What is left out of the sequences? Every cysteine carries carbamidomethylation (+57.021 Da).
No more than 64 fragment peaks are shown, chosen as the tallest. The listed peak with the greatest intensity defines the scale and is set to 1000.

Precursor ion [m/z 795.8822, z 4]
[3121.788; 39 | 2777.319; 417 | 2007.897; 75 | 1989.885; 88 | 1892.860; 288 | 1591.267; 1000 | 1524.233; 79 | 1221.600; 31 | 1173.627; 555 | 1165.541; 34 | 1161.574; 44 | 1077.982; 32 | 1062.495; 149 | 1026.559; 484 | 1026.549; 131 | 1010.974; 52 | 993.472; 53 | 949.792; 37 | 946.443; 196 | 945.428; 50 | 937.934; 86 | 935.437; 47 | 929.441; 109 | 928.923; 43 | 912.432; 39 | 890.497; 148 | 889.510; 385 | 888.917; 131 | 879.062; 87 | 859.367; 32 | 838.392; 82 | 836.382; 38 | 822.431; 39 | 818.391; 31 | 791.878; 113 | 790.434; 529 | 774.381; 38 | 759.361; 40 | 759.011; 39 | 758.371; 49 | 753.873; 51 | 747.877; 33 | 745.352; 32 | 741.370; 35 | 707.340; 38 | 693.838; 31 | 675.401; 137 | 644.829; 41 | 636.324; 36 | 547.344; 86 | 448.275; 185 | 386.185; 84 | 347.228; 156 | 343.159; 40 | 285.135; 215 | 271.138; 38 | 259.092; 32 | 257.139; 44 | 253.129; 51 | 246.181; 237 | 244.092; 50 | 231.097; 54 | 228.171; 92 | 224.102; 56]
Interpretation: GKW[Dioxidation]ERPFEVKDTEEEDFHVDQVTTVK (0.85)
Elemental formula: C140H210N36O49 | Precursor error: -1.6 ppm | Backbone bonds with an ion: 16 of 25 | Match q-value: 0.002 | From protein: Alpha-1-antitrypsin (SERPINA1, P01009) | Location: 216-241 | Measured neutral mass: 3179.500 Da | Residues whose order the peaks leave open: G1-W3, E4-E8, V25-K26
Assignments: 246.181: y2; 347.228: y3; 448.275: y4; 547.344: y5; 675.401: y6; 790.434: y7; 889.510: y8; 1026.559: y9; 1173.627: y10; 644.829: y11++; 838.392: y14++; 888.917: y15++; 946.443: y16++; 2777.319: y23; 1062.495: b8; 1161.574: b9; 1892.860: b15; 2007.897: b16; 1077.982: b17++; 945.428: b23+++; 228.171: y2-H2O; 386.185: b3-H2O; 636.324: b10-H2O++; 693.838: b11-H2O++; 937.934: b15-H2O++; 1989.885: b16-H2O; 231.097: int TE; 244.092: int DQ; 257.139: int FH-CO; 259.092: int EE; 285.135: int FH; 343.159: int VDQ

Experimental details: In terms of species, the sample is from Homo sapiens. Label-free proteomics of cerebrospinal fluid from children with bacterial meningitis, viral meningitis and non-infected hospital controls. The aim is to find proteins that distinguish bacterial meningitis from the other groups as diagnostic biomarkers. Recorded for this sample: material: cerebrospinal fluid. Cleavage enzyme: trypsin. Tandem mass spectra were obtained on Q Exactive. The software merged each recognised isotope cluster into one peak at charge 1.